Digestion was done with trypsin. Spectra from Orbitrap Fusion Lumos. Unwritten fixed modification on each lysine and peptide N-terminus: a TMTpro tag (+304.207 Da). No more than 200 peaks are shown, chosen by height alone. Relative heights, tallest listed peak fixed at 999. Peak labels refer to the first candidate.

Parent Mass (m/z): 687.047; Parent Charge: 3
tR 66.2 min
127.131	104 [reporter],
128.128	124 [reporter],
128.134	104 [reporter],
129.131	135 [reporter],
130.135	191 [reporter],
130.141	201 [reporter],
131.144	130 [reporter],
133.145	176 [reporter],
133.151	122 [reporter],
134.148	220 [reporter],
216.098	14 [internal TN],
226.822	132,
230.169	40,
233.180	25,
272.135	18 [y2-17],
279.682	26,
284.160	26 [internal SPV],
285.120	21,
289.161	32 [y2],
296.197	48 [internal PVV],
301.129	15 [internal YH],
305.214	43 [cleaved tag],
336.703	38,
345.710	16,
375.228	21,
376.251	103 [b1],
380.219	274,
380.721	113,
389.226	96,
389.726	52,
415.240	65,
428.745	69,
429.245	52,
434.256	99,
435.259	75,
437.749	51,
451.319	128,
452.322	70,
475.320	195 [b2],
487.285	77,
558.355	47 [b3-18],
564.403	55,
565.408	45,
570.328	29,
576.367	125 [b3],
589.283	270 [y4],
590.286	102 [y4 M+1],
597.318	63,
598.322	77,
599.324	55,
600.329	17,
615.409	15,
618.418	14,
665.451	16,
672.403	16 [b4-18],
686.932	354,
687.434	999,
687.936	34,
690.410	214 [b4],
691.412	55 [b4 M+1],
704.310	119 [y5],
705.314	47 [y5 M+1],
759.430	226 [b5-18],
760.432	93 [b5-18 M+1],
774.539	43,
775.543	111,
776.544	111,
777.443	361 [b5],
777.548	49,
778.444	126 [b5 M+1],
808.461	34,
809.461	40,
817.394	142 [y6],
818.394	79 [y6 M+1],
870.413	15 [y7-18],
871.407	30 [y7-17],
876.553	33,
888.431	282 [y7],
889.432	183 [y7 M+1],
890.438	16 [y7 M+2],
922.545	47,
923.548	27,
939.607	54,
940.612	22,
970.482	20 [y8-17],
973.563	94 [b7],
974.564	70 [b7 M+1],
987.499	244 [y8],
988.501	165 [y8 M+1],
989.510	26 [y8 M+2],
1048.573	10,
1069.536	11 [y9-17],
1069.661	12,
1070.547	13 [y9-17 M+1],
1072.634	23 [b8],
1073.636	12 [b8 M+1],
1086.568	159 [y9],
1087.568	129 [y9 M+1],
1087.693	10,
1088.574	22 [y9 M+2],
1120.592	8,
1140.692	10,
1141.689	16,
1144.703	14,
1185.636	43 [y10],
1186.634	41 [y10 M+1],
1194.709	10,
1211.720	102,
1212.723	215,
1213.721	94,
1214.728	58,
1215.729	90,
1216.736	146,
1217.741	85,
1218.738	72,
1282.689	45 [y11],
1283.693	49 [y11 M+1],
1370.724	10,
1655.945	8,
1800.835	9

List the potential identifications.
AVTNSPVVVALDYHNR (confident)

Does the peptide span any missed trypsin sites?
Count: 0.

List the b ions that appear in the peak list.
b1, b2, b3, b4, b5, b7 and b8.

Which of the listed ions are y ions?
y2, y4, y5, y6, y7, y8, y9, y10 and y11.

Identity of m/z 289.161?
At m/z 289.161 the ion is y2, which denotes the last 2 residues (NR), charge 1+.